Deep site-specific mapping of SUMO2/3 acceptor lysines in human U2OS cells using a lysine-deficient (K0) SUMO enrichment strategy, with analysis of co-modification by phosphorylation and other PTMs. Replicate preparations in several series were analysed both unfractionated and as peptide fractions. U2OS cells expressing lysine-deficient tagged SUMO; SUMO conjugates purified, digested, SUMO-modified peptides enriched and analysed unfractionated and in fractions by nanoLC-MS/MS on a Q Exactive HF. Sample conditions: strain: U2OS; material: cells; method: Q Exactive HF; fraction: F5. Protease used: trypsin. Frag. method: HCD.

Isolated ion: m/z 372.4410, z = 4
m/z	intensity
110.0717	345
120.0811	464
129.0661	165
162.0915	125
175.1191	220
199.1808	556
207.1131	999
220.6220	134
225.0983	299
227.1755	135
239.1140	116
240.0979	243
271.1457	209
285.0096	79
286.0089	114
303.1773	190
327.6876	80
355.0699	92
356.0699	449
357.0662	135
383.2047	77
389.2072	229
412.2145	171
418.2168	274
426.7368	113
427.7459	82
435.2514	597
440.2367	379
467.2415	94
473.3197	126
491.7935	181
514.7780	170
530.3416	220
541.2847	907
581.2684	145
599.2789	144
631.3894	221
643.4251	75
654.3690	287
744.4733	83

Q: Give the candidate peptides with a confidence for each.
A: {"SFSHSSSLITHQR": 0.99}

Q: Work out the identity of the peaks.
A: 175.1191 = y1; 303.1773 = y2; 440.2367 = y3; 220.6220 = y3^2; 541.2847 = y4; 271.1457 = y4^2; 654.3690 = y5; 327.6876 = y5^2; 427.7459 = y7^2; 514.7780 = y9^2; 389.2072 = y10^3; 418.2168 = y11^3; 467.2415 = y12^3; 207.1131 = a2; 199.1808 = internal LI-CO; 225.0983 = internal SH; 227.1755 = internal LI; 239.1140 = internal TH; 110.0717 = Imm-H; 120.0811 = Imm-F

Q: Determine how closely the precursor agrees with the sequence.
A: By calculation the m/z is 372.4404, which means an error of +1.6 ppm.

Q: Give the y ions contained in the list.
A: y1, y2, y3, y4, y5, y7, y9, y10, y11 and y12.

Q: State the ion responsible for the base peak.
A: Ion a2 is the peak at m/z 207.1131: the first 2 residues (SF), charge 1+, minus CO.